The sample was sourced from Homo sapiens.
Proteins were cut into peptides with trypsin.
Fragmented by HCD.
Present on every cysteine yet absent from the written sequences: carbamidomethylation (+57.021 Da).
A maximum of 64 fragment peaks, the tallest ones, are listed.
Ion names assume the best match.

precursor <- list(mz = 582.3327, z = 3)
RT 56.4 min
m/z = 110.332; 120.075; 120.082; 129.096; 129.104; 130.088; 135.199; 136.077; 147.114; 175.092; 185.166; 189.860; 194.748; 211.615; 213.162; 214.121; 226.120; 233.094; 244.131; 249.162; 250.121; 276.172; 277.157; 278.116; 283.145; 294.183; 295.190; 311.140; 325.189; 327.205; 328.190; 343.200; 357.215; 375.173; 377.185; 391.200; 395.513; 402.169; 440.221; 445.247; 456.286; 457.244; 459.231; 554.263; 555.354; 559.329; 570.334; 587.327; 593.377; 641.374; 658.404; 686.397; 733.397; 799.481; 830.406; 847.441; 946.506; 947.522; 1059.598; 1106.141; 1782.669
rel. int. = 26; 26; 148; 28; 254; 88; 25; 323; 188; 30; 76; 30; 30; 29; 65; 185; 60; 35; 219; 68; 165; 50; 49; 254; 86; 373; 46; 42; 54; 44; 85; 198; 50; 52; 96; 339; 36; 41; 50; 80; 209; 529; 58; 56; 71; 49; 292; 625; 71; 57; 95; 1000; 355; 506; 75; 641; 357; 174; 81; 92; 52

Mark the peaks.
{"147.11": "y1 +K", "294.18": "y2 +F", "457.24": "y3 +Y", "570.33": "y4 +I", "733.40": "y5 +Y", "847.44": "y6 +N", "946.51": "y7 +V", "1059.60": "y8 +L", "244.13": "b2 +KD", "343.20": "b3 +V", "456.29": "b4 +L", "587.33": "b5 +M", "686.40": "b6 +V", "799.48": "b7 +L", "129.10": "y1-H2O", "130.09": "y1-NH3", "276.17": "y2-H2O", "277.16": "y2-NH3", "440.22": "y3-NH3", "226.12": "b2-H2O", "325.19": "b3-H2O", "559.33": "a5", "658.40": "a6", "185.17": "internal VL-CO", "213.16": "internal VL", "214.12": "internal VN", "250.12": "internal NY-CO", "278.12": "internal NY", "283.15": "internal YF-CO", "311.14": "internal YF", "327.21": "internal LVN", "328.19": "internal DVL", "377.19": "internal VNY", "391.20": "internal NYI", "459.23": "internal DVLM", "554.26": "internal NYIY", "120.08": "immonium F", "136.08": "immonium Y"}

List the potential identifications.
{"KDVLMVLVNYIYFK": "99%"}

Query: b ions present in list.
b2, b3, b4, b5, b6 and b7.

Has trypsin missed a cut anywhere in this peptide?
1; cleavage was missed after K1.

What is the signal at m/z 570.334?
The peak at m/z 570.334 belongs to y4, i.e. the last 4 residues (IYFK), charge 1+.